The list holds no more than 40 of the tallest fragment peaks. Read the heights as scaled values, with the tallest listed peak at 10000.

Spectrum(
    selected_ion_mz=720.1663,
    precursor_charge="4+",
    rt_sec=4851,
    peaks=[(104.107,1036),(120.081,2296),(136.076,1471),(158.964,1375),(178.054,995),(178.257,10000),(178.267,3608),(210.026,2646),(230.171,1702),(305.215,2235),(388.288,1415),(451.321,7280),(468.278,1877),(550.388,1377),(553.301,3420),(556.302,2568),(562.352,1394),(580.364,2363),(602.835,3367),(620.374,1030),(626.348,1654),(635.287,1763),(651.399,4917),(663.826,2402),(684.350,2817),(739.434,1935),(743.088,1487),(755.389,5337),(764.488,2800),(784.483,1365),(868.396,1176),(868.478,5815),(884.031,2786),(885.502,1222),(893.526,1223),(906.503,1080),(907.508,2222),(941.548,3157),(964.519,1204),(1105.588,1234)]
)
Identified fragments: 136.076 [Y immonium], 305.215 [intact tag], 451.321 [y1+], 556.302 [b7++], 562.352 [y2-H2O+], 580.364 [y2+], 651.399 [y3+], 743.088 [b14+++], 764.488 [y4+], 784.483 [y8++], 884.031 [y10++], 893.526 [y5+], 941.548 [y11++]
Sequence: YSEALK(+304.21)DAQEK(+304.21)LELAEK(+304.21) [0.99]
PTMs: a TMTpro tag on K6, a TMTpro tag on K11 and a TMTpro tag on K17 | Elemental formula: C110[13C]21H216N24[15N]6O40 | Error: +1.5 ppm | Bond coverage: 8 of 16 | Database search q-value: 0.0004

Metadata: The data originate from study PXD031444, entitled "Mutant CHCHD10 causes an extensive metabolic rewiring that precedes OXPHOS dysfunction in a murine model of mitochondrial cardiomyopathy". The biological material was derived from Mus musculus. Protease: trypsin. Peptides were fragmented with HCD and the spectra were recorded on Orbitrap Fusion Lumos.